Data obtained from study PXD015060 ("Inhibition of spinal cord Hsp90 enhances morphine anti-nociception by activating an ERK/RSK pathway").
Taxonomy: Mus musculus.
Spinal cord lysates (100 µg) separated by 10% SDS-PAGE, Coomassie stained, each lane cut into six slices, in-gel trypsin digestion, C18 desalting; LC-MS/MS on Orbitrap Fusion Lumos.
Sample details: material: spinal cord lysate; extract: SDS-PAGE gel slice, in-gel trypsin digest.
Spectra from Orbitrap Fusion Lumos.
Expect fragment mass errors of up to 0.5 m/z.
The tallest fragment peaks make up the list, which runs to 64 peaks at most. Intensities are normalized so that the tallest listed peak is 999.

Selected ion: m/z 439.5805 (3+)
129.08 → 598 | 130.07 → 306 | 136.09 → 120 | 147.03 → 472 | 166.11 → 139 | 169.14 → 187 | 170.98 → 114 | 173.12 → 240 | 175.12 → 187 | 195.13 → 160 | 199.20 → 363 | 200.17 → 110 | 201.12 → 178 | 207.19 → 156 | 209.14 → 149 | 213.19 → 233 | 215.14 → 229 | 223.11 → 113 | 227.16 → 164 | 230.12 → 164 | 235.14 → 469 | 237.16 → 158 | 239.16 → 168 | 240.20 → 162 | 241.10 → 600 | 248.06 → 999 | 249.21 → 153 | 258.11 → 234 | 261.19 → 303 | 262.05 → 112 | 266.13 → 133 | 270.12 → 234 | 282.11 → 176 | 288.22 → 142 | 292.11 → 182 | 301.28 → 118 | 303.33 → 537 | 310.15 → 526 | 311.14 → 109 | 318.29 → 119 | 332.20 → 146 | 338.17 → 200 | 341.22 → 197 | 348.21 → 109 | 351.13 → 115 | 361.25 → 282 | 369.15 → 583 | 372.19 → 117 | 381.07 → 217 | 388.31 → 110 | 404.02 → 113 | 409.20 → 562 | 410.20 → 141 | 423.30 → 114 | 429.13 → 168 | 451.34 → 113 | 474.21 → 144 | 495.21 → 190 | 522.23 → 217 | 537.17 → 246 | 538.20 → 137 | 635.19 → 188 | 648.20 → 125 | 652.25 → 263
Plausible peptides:
1) ATHVIM(ox)SSLITK - 99%
PTMs: oxidation on M6
Elemental formula: C57H101N15O18S
Monoisotopic mass: 1315.7170 Da
Precursor error: +2.0 ppm
Bonds covered: 8 of 11
Source protein: Putative monooxygenase p33MONOX (P33monox, Q9DBN4)
Protein's organism: Mus musculus
Fragment annotation:
129.08 → 598 = y1-H2O | 130.07 → 306 = ? | 136.09 → 120 = ? | 147.03 → 472 = y1 | 166.11 → 139 = ? | 169.14 → 187 = ? | 170.98 → 114 = ? | 173.12 → 240 = b2 | 175.12 → 187 = ? | 195.13 → 160 = ? | 199.20 → 363 = ? | 200.17 → 110 = ? | 201.12 → 178 = ? | 207.19 → 156 = ? | 209.14 → 149 = ? | 213.19 → 233 = ? | 215.14 → 229 = ? | 223.11 → 113 = ? | 227.16 → 164 = ? | 230.12 → 164 = y2-H2O | 235.14 → 469 = ? | 237.16 → 158 = ? | 239.16 → 168 = ? | 240.20 → 162 = ? | 241.10 → 600 = ? | 248.06 → 999 = y2 | 249.21 → 153 = ? | 258.11 → 234 = ? | 261.19 → 303 = ? | 262.05 → 112 = ? | 266.13 → 133 = ? | 270.12 → 234 = ? | 282.11 → 176 = a3 | 288.22 → 142 = ? | 292.11 → 182 = b3-H2O | 301.28 → 118 = ? | 303.33 → 537 = ? | 310.15 → 526 = b3 | 311.14 → 109 = ? | 318.29 → 119 = ? | 332.20 → 146 = ? | 338.17 → 200 = ? | 341.22 → 197 = ? | 348.21 → 109 = ? | 351.13 → 115 = ? | 361.25 → 282 = y3 | 369.15 → 583 = ? | 372.19 → 117 = ? | 381.07 → 217 = ? | 388.31 → 110 = ? | 404.02 → 113 = ? | 409.20 → 562 = b4 | 410.20 → 141 = b4 isotope | 423.30 → 114 = ? | 429.13 → 168 = ? | 451.34 → 113 = ? | 474.21 → 144 = y4 | 495.21 → 190 = ? | 522.23 → 217 = b5 | 537.17 → 246 = ? | 538.20 → 137 = ? | 635.19 → 188 = ? | 648.20 → 125 = ? | 652.25 → 263 = ?